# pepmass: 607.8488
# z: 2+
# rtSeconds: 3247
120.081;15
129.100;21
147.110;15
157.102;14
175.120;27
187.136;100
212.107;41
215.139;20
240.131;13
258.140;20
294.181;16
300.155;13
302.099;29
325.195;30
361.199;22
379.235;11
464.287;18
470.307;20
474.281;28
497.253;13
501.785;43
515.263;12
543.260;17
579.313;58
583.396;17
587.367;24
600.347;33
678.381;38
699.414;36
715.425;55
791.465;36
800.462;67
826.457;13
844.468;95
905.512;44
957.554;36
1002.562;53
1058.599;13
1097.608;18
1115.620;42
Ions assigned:
175.120: y1+ +R
361.199: y2+ +W
474.281: y3+ +L
587.367: y4+ +I
715.425: y5+ +Q
844.468: y6+ +E
957.554: y7+ +L
1058.599: y8+ +T
1115.620: y9+ +G
826.457: y6-H2O+
1097.608: y9-H2O+
129.100: a2+
Peptide call: VGTLEQILWR
Confidence: 0.99
Mods: none | Molecular formula: C56H91N15O15 | Error: +0.9 ppm | Intensity explained: 32% | Bond coverage: 9 of 9 | Residues whose order the peaks leave open: none

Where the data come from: The protease used was trypsin.